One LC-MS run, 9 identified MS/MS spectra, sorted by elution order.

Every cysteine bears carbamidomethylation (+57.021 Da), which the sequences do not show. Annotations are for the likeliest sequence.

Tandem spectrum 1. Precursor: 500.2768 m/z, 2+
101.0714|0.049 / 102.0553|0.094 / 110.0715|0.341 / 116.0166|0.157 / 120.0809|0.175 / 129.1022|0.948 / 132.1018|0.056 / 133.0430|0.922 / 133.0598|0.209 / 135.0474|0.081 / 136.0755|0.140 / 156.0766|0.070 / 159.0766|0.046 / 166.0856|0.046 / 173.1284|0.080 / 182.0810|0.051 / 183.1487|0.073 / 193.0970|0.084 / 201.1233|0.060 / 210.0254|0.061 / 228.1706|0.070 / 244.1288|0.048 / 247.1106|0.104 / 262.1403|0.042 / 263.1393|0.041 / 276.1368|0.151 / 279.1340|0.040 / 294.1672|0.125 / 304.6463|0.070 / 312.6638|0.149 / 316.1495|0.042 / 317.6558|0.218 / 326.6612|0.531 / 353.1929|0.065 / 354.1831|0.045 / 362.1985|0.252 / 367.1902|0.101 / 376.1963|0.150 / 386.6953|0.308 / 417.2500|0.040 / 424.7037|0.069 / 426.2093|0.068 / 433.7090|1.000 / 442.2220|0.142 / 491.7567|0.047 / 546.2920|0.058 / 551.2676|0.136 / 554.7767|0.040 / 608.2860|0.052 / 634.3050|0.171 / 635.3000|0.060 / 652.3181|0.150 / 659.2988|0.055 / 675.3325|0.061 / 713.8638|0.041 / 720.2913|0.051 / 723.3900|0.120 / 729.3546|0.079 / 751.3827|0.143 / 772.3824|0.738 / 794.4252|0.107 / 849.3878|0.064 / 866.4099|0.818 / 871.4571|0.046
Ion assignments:
132.1018	y1 +L
417.2500	y3 +ER
546.2920	y4 +E
675.3325	y5 +E
772.3824	y6 +P
386.6953	y6++
871.4571	y7 +V
228.1706	b2 +KV
491.7567	prec-NH3++
102.0553	imm E
Candidates, best first:
#1 KVPEEERL, 0.90
Elemental formula: C43H74N12O15; Explained intensity: 14%; Species: Homo sapiens; Residues the ladder does not order: E6-R7

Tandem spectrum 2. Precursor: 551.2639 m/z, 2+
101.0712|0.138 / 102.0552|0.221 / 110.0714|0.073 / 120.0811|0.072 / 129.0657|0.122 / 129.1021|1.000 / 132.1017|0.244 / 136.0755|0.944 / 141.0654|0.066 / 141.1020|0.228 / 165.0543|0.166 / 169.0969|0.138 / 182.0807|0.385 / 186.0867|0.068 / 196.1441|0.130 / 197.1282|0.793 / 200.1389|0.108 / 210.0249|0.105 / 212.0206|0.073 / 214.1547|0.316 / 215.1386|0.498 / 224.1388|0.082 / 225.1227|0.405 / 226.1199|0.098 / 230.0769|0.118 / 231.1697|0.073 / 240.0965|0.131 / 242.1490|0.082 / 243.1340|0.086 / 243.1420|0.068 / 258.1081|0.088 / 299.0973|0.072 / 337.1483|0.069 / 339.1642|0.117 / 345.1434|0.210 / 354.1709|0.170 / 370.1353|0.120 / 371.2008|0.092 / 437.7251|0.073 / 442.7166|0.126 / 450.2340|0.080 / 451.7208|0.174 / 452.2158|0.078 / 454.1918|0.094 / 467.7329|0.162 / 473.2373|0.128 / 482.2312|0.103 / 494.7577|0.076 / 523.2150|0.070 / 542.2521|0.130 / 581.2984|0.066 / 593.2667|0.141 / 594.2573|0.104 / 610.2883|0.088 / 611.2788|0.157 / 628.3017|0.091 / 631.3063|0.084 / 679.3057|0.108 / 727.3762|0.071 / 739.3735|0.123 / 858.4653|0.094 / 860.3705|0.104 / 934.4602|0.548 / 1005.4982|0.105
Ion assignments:
182.0807	y1 +Y
345.1434	y2 +Y
473.2373	y3 +K
631.3063	y5 +SA
860.3705	y7 +ND
242.1490	b2 +QL
224.1388	b2-H2O
225.1227	b2-NH3
339.1642	b3-NH3
454.1918	b4-NH3
611.2788	b6-H2O
739.3735	b7-H2O
451.7208	b8-H2O++
452.2158	b8-NH3++
101.0712	a1
214.1547	a2
542.2521	prec-H2O++
450.2340	int(SAKY)
136.0755	imm Y
Candidates, best first:
#1 QLNDSAKYY, 0.99
Elemental formula: C49H72N12O17; Explained intensity: 34%; Species: Homo sapiens; Residues the ladder does not order: Q1-L2, N3-D4, S5-A6

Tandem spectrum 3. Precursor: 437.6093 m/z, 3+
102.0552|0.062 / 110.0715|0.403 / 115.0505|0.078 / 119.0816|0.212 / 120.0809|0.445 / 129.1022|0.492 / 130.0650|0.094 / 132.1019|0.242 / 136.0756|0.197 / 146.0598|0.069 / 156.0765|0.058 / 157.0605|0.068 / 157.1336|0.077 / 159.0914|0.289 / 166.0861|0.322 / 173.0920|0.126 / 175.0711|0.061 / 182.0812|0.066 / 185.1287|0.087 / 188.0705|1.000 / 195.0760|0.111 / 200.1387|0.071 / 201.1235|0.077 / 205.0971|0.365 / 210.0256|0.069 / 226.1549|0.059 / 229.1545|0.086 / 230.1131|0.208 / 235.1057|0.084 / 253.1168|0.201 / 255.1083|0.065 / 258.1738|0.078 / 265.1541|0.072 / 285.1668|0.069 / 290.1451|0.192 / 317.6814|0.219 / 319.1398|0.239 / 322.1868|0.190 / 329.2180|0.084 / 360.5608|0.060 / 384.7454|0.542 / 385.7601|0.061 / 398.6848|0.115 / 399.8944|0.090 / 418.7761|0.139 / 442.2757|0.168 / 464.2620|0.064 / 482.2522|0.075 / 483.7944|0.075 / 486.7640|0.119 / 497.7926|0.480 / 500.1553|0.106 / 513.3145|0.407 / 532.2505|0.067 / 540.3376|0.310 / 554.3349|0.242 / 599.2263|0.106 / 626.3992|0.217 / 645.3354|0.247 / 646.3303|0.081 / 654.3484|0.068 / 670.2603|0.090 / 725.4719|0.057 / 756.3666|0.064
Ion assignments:
132.1019	y1 +L
229.1545	y2 +P
442.2757	y4 +GR
513.3145	y5 +A
626.3992	y6 +L
725.4719	y7 +V
329.2180	b3 +KIS
285.1668	b5-NH3++
102.0552	imm E
Candidates, best first:
#1 KISKEVLAGRPL, 0.90
Elemental formula: C59H107N17O16; Explained intensity: 13%; Species: Homo sapiens; Residues the ladder does not order: K1-S3, K4-E5, G9-R10

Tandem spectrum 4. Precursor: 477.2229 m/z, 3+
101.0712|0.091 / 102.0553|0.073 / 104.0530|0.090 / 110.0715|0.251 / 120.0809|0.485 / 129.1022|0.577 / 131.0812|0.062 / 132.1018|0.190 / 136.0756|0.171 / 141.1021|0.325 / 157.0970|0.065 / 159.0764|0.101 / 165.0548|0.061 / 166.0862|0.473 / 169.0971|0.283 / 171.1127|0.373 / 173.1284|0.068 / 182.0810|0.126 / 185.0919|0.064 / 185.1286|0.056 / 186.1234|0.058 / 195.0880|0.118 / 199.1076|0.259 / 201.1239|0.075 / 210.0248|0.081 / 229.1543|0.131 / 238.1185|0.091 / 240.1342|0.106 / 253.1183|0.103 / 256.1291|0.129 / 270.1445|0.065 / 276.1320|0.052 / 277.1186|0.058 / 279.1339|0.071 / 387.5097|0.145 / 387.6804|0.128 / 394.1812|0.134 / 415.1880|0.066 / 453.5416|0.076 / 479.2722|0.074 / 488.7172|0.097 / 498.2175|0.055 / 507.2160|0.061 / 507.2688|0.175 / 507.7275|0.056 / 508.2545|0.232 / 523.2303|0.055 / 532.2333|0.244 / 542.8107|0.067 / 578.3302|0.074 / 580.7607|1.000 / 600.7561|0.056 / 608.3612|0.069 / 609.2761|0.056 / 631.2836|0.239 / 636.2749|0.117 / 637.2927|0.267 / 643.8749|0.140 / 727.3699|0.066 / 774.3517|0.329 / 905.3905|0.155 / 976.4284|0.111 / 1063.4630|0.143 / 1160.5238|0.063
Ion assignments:
166.0862	y1 +F
508.2545	y4 +ARD
637.2927	y5 +E
774.3517	y6 +H
387.6804	y6++
905.3905	y7 +M
976.4284	y8 +A
488.7172	y8++
1063.4630	y9 +S
532.2333	y9++
1160.5238	y10 +P
580.7607	y10++
387.5097	y10+++
631.2836	y11++ +T
453.5416	y12+++ +P
169.0971	b2 +AP
270.1445	b3 +T
523.2303	y9-H2O++
141.1021	a2
131.0812	int(SA-CO)
157.0970	int(PS-CO)
159.0764	int(SA)
171.1127	int(PT-CO)
185.0919	int(PS)
199.1076	int(PT)
238.1185	int(PSA-H2O)
256.1291	int(PSA)
102.0553	imm E
104.0530	imm M
110.0715	imm H
120.0809	imm F
Candidates, best first:
#1 APTPSAMHEARDF, 0.99
Elemental formula: C61H92N18O20S; Explained intensity: 65%; Species: Homo sapiens; Residues the ladder does not order: A10-D12

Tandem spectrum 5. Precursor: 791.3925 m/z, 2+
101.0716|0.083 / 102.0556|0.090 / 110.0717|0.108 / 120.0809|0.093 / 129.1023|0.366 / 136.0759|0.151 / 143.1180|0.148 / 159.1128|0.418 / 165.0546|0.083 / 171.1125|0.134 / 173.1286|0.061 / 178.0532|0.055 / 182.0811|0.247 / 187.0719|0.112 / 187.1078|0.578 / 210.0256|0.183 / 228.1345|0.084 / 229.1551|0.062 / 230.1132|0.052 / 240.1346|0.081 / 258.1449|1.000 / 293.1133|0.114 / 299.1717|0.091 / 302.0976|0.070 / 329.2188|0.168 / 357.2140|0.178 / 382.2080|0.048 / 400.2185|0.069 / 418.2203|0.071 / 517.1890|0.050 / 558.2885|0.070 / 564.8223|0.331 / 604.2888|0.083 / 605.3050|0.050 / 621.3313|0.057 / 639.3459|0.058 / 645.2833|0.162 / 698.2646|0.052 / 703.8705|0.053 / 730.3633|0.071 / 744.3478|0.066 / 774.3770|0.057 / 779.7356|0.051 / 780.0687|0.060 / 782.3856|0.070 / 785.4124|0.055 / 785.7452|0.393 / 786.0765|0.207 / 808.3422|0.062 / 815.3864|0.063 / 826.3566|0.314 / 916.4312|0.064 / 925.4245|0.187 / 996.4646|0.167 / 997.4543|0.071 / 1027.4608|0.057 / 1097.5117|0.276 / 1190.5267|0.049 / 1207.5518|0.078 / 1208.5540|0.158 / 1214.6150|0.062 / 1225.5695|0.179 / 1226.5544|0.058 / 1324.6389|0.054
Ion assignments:
182.0811	y1 +Y
698.2646	y6
826.3566	y7 +K
925.4245	y8 +V
996.4646	y9 +A
1097.5117	y10 +T
1225.5695	y11 +Q
1324.6389	y12 +V
187.1078	b2 +SV
258.1449	b3 +A
357.2140	b4 +V
293.1133	y2-H2O
808.3422	y7-H2O
1207.5518	y11-H2O
1208.5540	y11-NH3
604.2888	y11-H2O++
240.1346	b3-H2O
639.3459	b7-H2O
159.1128	a2
329.2188	a4
782.3856	prec-H2O++
143.1180	int(VA-CO)
171.1125	int(VA)
187.0719	int(GE)
228.1345	int(VQ)
230.1132	int(QT)
299.1717	int(AVQ)
302.0976	int(DGE)
400.2185	int(AVQT)
101.0716	imm Q
102.0556	imm E
136.0759	imm Y
Candidates, best first:
#1 SVAVQTAVKQSDGEY, 0.99
Elemental formula: C67H108N18O26; Explained intensity: 63%; Species: Homo sapiens; Residues the ladder does not order: S1-V2, Q10-E14

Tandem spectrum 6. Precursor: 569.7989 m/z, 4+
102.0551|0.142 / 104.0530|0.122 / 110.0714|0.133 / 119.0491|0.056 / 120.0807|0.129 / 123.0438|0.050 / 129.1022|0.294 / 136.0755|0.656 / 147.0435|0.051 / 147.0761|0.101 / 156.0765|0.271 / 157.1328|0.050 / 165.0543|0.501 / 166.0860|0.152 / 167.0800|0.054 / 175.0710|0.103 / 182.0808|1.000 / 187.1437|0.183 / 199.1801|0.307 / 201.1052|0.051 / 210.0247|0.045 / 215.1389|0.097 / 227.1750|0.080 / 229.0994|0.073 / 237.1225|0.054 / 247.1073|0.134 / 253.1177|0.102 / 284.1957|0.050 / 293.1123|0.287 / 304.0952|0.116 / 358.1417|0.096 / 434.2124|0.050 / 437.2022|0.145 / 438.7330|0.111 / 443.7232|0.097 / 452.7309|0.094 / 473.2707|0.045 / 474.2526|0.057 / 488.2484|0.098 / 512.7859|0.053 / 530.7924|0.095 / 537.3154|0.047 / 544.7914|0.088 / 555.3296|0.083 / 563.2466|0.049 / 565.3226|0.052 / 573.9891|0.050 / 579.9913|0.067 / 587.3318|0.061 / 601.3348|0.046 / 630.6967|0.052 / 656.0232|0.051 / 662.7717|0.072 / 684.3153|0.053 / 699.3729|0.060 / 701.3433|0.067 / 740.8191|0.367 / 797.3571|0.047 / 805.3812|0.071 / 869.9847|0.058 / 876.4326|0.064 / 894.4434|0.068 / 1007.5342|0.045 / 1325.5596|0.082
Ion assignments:
182.0808	y1 +Y
175.0710	b2 +SS
563.2466	b5 +MKE
805.3812	b7 +NK
452.7309	b8++ +V
488.2484	b9++ +A
544.7914	b10++ +I
601.3348	b11++ +I
579.9913	b16+++
656.0232	b18+++ +PM
293.1123	y2-H2O
443.7232	b8-H2O++
147.0761	a2
284.1957	int(VAI)
358.1417	int(PME)
102.0551	imm E
104.0530	imm M
110.0714	imm H
136.0755	imm Y
Candidates, best first:
#1 SSMKENKVAIIGKIHTPMEY, 0.99
Elemental formula: C100H166N26O30S2; Explained intensity: 41%; Species: Homo sapiens; Residues the ladder does not order: M3-E5, N6-K7, G12-T16, P17-M18

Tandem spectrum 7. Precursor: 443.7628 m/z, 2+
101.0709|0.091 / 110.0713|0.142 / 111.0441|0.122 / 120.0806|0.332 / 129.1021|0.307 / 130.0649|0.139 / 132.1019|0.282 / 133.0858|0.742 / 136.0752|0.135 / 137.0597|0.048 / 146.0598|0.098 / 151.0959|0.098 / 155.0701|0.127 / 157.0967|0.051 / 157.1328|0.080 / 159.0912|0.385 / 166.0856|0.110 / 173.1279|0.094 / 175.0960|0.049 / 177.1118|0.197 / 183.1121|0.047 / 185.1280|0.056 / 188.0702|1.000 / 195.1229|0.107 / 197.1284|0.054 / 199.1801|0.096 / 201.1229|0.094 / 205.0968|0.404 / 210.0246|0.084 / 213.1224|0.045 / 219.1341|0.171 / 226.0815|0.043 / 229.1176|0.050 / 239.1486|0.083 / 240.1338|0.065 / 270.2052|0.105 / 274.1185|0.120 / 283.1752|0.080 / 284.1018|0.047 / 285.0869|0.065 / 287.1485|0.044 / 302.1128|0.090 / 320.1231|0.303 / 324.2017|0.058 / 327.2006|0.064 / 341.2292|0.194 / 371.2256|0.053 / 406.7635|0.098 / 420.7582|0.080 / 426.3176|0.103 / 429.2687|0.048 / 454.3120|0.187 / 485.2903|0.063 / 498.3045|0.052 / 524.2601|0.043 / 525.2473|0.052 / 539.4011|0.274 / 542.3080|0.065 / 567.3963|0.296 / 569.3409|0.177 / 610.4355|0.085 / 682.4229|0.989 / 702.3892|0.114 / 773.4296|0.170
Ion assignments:
205.0968	y1 +W
320.1231	y2 +D
702.3892	y5 +RII
773.4296	y6 +A
185.1280	b2 +LA
341.2292	b3 +R
454.3120	b4 +I
567.3963	b5 +I
682.4229	b6 +D
302.1128	y2-H2O
324.2017	b3-NH3
157.1328	a2
426.3176	a4
539.4011	a5
498.3045	int(RIID)
159.0912	imm W
Candidates, best first:
#1 LARIIDW, 0.90
Elemental formula: C42H67N11O10; Explained intensity: 37%; Species: Homo sapiens; Residues the ladder does not order: none

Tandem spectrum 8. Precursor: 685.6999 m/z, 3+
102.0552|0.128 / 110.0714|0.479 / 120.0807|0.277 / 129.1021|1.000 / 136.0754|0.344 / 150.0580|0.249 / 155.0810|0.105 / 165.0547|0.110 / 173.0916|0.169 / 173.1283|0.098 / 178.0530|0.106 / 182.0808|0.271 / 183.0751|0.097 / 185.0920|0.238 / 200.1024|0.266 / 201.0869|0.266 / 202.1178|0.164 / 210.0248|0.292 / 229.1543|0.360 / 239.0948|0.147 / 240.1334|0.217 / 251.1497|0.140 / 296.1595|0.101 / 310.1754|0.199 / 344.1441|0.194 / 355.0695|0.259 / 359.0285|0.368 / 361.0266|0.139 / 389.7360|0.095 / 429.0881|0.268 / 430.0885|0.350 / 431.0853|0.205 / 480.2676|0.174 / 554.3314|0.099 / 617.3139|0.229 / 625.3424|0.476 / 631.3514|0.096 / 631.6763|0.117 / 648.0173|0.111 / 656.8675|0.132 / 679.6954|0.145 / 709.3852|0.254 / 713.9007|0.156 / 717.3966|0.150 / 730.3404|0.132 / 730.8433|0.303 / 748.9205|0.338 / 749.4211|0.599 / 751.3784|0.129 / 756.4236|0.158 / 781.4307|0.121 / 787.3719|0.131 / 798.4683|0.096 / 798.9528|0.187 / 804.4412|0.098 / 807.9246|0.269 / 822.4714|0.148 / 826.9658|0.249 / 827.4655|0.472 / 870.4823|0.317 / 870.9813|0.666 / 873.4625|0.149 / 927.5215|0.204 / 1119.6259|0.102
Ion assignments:
182.0808	y1 +Y
310.1754	y2 +K
709.3852	y6
822.4714	y7 +L
480.2676	y8++ +H
751.3784	y13++
807.9246	y14++ +I
648.0173	y17+++ +AQK
185.0920	b2 +[Acetyl]-AA
554.3314	b5 +QKI
617.3139	b11++
873.4625	b16++
679.6954	prec-H2O+++
102.0552	imm E
110.0714	imm H
136.0754	imm Y
Candidates, best first:
#1 [Acetyl]-AAQKINEGLEHLAKAEKY, 0.90
Elemental formula: C91H147N25O29; Explained intensity: 23%; Species: Homo sapiens; Residues the ladder does not order: Q3-K4, N6-E10, A13-E16

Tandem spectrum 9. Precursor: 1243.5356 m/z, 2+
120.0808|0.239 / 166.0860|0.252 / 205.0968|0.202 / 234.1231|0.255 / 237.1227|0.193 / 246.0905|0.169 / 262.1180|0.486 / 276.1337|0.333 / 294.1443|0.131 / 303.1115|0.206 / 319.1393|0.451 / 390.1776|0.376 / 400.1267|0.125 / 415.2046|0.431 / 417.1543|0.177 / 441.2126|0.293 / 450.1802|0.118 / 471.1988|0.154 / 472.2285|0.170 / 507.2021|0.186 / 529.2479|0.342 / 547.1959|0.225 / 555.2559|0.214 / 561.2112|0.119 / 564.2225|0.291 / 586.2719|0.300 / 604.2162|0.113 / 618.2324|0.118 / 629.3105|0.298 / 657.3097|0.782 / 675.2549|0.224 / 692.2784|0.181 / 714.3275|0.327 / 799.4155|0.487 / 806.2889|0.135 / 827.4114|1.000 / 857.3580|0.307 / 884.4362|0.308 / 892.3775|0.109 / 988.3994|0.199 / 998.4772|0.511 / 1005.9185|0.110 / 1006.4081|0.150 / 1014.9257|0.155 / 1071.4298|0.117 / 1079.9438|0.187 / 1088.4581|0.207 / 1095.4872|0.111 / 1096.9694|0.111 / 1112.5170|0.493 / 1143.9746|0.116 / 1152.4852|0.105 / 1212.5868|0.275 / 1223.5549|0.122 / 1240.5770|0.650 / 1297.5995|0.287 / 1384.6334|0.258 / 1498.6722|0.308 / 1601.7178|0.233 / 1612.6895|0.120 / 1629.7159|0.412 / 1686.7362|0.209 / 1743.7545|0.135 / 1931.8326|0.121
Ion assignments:
166.0860	y1 +F
237.1227	y2 +A
294.1443	y3 +G
441.2126	y4 +F
555.2559	y5 +N
857.3580	y9
988.3994	y10 +M
415.2046	b4
472.2285	b5 +G
529.2479	b6 +G
586.2719	b7 +G
657.3097	b8 +A
714.3275	b9 +G
827.4114	b10 +L
884.4362	b11 +G
998.4772	b12 +N
1112.5170	b13 +N
1240.5770	b14 +Q
1297.5995	b15 +G
1384.6334	b16 +S
1498.6722	b17 +N
1629.7159	b18 +M
1686.7362	b19 +G
1743.7545	b20 +G
1931.8326	b22 +GM
1096.9694	b24++ +NF
276.1337	y3-H2O
1095.4872	b13-NH3
1223.5549	b14-NH3
1612.6895	b18-NH3
892.3775	b21-NH3++
1014.9257	b23-NH3++
1088.4581	b24-NH3++
1152.4852	b26-NH3++
629.3105	a8
799.4155	a10
1212.5868	a14
1601.7178	a18
205.0968	int(FG)
234.1231	int(NF-CO)
246.0905	int(NM)
262.1180	int(NF)
303.1115	int(NMG)
319.1393	int(NFG)
390.1776	int(NFGA)
450.1802	int(GMNF)
120.0808	imm F
Candidates, best first:
#1 GNSRGGGAGLGNNQGSNMGGGMNFGAF, 0.99
Elemental formula: C99H152N36O36S2; Explained intensity: 83%; Species: Homo sapiens; Residues the ladder does not order: G1-R4, G21-M22

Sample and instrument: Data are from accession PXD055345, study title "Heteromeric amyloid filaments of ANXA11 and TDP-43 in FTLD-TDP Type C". The analysed material came from Homo sapiens. Experimental condition: material: prefrontal cortex, sarkosyl-insoluble filament extract; clinical group: FTLD-TDP type C; extract: sarkosyl-insoluble, chymotrypsin digest; fraction: 1. Proteins were subjected to digestion with chymotrypsin. Instrument: Q Exactive Plus (fragmentation by HCD).